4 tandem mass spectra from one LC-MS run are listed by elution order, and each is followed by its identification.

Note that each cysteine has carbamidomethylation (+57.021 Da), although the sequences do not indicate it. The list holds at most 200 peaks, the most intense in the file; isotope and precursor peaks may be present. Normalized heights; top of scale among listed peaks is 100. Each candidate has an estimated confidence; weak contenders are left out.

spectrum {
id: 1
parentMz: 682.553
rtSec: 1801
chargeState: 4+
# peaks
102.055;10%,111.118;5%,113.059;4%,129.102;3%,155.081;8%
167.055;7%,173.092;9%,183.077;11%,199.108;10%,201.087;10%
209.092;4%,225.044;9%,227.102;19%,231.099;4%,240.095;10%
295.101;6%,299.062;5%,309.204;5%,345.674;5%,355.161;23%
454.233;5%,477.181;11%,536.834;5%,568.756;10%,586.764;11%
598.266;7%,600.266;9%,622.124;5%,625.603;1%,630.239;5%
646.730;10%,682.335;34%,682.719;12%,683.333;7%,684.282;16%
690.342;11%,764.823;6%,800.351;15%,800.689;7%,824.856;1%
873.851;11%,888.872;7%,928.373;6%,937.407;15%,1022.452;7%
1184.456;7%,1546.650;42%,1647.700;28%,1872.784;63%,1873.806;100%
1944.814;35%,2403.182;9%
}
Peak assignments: 1873.81: y15, 1546.65: y12, 1944.81: y16, 1647.70: y13, 355.16: int. PEQ, 227.10: int. EP, 684.28: b6, 937.41: y15++, 183.08: b2-H2O, 690.34: y5, 199.11: int. TP, 201.09: b2, 102.06: a1, 173.09: a2, 600.27: y20++++, 888.87: y14++, 1022.45: y17++, 764.82: y12-H2O++, 345.67: y5++, 209.09: int. EP-H2O, 231.10: int. ET, 129.10: y1-H2O
Candidates, best first: {"EAEPEQVAPETPEDRDEDEREEK": "strong"}
Backbone bonds with an ion: 9 of 22
Neutral mass: 2726.183 Da
Order not fixed by the main ion series: E1-A2, P4-Q6, P12-D18, E19-K23

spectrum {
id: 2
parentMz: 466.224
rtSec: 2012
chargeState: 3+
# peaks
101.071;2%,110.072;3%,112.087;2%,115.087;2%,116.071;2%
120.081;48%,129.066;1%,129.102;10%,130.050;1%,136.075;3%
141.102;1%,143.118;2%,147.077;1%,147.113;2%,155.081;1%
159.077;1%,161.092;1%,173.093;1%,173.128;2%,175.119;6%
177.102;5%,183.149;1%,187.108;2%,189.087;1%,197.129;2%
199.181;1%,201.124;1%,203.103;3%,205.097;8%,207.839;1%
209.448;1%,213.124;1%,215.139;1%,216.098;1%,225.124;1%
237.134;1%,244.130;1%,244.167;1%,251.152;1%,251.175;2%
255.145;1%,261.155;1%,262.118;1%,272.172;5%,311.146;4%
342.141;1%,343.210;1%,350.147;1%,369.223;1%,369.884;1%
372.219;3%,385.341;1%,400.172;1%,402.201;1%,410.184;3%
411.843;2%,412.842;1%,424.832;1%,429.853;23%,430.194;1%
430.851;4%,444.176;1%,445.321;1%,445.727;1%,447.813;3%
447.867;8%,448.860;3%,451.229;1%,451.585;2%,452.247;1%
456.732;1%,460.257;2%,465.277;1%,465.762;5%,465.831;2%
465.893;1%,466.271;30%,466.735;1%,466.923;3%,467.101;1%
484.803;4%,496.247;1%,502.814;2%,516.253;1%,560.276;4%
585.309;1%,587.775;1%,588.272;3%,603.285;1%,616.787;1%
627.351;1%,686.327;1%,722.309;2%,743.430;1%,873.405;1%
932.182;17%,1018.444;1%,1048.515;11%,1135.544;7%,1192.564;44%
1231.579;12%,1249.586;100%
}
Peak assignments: 1249.59: y13, 120.08: F immonium, 1192.56: y12, 1231.58: y13-H2O, 1048.52: y10, 205.10: b2, 1135.54: y11, 175.12: y1, 177.10: a2, 560.28: y5, 588.27: y12-NH3++, 112.09: R-NH3 immonium, 189.09: int. TS, 159.08: int. GT, 496.25: y9++, 445.73: y8++, 587.78: y12-H2O++, 161.09: int. TS-CO, 262.12: b3, 616.79: y13-NH3++
Candidates, best first: {"FGGSGTSSRPSSNR": "very strong"}
Backbone bonds with an ion: 8 of 13
Neutral mass: 1395.650 Da
Order not fixed by the main ion series: S7-R9, P10-N13

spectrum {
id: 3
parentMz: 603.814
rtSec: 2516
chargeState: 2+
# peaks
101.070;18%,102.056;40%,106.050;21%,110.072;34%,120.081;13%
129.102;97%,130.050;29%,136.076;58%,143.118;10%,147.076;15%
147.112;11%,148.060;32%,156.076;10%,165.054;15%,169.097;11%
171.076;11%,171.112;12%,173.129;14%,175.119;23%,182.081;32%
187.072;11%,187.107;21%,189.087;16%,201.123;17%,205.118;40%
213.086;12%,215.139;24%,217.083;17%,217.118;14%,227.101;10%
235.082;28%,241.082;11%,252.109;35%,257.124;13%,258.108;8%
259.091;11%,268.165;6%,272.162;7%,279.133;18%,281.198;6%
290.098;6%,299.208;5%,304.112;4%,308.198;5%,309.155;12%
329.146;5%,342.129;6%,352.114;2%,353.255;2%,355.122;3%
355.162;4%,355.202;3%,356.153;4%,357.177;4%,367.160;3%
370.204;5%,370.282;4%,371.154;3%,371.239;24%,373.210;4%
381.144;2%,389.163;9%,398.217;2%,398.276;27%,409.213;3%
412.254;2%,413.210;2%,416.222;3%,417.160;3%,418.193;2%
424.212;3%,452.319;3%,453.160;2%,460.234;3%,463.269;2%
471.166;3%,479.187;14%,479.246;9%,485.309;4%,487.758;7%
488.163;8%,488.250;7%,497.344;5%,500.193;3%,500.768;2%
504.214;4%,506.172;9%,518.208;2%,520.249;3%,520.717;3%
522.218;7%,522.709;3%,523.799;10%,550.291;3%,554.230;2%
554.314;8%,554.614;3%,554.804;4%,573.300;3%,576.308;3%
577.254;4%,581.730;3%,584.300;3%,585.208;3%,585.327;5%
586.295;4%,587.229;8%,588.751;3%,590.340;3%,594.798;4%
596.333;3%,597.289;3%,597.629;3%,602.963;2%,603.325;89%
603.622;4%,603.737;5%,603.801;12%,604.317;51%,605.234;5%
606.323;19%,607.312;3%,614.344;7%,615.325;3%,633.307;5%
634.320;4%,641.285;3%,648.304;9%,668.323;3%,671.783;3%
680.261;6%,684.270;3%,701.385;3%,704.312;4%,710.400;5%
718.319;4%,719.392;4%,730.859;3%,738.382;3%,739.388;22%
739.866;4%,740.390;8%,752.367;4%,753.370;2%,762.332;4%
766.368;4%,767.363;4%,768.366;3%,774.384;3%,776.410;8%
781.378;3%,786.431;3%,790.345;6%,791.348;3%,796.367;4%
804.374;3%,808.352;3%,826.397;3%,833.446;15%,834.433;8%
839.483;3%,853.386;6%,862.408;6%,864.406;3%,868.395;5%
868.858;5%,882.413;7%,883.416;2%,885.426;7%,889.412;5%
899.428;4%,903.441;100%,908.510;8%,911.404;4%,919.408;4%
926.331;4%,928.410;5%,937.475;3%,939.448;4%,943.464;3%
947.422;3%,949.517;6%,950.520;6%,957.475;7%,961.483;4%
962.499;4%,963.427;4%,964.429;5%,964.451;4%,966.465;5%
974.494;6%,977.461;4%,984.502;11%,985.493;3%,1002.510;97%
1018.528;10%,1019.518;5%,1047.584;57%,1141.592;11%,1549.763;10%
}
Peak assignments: 903.44: b9, 1002.51: b10, 205.12: y2, 102.06: E immonium, 398.28: b4, 106.05: y1, 187.11: y2-H2O, 169.10: b2-NH3, 984.50: b10-H2O, 614.34: b6, 885.43: b9-H2O, 290.10: int. SSD, 281.20: b3-H2O, 299.21: b3, 704.31: y7-H2O, 304.11: int. SES, 485.31: b5, 370.28: a4, 701.39: b7
Candidates, best first: {"GKLVSESSDVVS": "very strong"}
Backbone bonds with an ion: 8 of 11
Neutral mass: 1205.613 Da
Order not fixed by the main ion series: G1-L3, S8-D9

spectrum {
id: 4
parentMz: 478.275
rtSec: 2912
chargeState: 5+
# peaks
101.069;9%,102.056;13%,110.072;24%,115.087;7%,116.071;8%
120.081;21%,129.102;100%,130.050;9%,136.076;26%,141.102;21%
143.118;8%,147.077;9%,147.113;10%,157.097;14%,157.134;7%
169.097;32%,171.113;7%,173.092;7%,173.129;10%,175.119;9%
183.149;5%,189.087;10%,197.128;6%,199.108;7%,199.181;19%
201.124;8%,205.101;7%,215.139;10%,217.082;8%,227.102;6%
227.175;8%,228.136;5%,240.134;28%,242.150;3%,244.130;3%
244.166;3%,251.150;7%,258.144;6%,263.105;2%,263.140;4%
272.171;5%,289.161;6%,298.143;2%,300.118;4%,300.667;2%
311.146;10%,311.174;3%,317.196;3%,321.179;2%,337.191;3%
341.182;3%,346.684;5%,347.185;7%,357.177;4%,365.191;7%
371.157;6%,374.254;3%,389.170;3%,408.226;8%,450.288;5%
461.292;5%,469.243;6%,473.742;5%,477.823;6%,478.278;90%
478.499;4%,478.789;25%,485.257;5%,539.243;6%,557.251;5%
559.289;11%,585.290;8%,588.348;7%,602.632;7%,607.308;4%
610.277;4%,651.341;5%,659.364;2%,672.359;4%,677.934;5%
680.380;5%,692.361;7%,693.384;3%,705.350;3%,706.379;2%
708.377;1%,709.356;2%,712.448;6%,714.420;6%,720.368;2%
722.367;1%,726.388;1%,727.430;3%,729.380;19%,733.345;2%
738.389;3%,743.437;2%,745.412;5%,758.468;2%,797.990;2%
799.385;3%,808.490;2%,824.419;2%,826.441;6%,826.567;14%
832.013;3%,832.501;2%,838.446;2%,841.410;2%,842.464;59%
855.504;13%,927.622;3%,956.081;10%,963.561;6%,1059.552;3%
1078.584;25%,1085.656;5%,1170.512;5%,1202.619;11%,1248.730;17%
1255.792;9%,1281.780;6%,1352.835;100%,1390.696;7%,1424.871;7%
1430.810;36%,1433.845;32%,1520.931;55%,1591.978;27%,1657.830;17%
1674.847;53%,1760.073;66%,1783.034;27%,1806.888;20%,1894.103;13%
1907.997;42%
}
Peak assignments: 1352.84: y12, 478.28: precursor^5, 1760.07: y17, 1520.93: y14, 240.13: int. APA, 1591.98: y15, 826.57: y7, 102.06: E immonium, 189.09: a2, 175.12: y1, 1255.79: y11, 408.23: int. PAAPA, 217.08: b2, 712.45: y13++, 371.16: b4-H2O, 539.24: b6-H2O, 557.25: b6, 610.28: b7-H2O, 300.12: b3-H2O, 337.19: int. PAAP, 341.18: int. TAPA, 927.62: y8, 389.17: b4, 374.25: y3, 311.17: int. APAA, 832.01: y16++, 298.14: int. PAE, 722.37: b16-NH3++
Candidates, best first: {"SETAPAAPAAPAPAEKTPVKKKAR": "strong"}
Backbone bonds with an ion: 14 of 23
Neutral mass: 2386.339 Da
Order not fixed by the main ion series: S1-E2, T3-A4, P5-A6, A14-K16, P18-K21, K22-A23

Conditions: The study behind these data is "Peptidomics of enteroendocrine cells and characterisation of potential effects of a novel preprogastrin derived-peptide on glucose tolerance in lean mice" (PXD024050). The sample was obtained from Mus musculus. FACS-sorted cells or tissue homogenised in 6 M guanidine HCl, 80% acetonitrile precipitation, HLB µElution SPE, reduction and alkylation; nano-flow LC-MS/MS on Q Exactive Plus, data-dependent acquisition, PEAKS identification. Note that the peptides were measured with no protease digestion.